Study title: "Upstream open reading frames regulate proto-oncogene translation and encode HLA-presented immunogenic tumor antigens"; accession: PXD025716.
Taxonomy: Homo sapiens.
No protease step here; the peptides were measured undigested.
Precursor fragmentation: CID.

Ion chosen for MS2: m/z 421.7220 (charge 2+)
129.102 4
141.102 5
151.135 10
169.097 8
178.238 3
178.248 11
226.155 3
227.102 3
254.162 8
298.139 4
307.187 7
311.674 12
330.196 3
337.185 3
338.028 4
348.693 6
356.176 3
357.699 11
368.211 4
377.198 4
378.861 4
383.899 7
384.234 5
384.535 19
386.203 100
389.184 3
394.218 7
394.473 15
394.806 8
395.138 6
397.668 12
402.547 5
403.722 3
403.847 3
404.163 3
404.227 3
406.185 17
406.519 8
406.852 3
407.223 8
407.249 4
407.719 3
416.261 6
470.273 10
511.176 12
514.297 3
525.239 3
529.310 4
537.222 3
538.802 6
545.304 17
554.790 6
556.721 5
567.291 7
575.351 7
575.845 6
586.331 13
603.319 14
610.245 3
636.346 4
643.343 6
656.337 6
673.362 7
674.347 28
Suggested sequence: APEEGRAL [0.99]
Modifications: none; Theoretical neutral mass: 841.4294 Da; Mass error: +0.1 ppm; Intensity explained: 33%; Backbone bonds with an ion: 5 of 7; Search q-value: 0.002; From protein: Aldehyde dehydrogenase family 16 member A1 (ALDH16A1, Q8IZ83); Residues: 251-258; Taxon: Homo sapiens
Fragment matches: 386.203 -> y7++ | 674.347 -> y6+ | 545.304 -> y5+ | 169.097 -> b2+ | 656.337 -> y6-H2O+ | 416.261 -> y4+ | 141.102 -> a2+ | 377.198 -> y7-H2O++ | 298.139 -> b3+ | 356.176 -> b7++